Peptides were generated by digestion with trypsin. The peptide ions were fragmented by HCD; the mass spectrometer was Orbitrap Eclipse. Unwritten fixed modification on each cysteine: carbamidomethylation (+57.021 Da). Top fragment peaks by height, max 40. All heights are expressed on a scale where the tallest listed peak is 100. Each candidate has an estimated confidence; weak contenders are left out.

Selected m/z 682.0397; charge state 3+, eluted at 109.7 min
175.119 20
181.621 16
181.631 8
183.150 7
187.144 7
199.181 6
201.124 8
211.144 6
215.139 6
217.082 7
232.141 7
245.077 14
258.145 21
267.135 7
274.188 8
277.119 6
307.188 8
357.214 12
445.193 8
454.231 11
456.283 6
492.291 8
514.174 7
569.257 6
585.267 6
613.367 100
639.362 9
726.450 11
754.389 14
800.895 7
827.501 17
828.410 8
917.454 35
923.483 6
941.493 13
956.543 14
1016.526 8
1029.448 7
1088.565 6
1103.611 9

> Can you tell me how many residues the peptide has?
18 residues in total.

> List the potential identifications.
SGLVVEDQLFETLPLEVR
P(correct): 99%
Alternatives: none close

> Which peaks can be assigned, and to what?
175.12	y1 +R
274.19	y2 +V
613.37	y5 +PLE
307.19	y5++
726.45	y6 +L
827.50	y7 +T
956.54	y8 +E
1103.61	y9 +F
258.15	b3 +SGL
357.21	b4 +V
456.28	b5 +V
828.41	b8 +EDQ
941.49	b9 +L
1088.57	b10 +F
923.48	b9-H2O
183.15	LP-CO internal
187.14	TL-CO internal
211.14	LP internal
215.14	TL internal
277.12	FE internal
Probably co-isolated: DELSPASSGNAVYDFFIGR, 3+, precursor 682.33. Ions: y2 232.14, b2 245.08, b4 445.19, y4 492.29, y5 639.36, y6 754.39, y7 917.45, y8 1016.53, b11 1029.45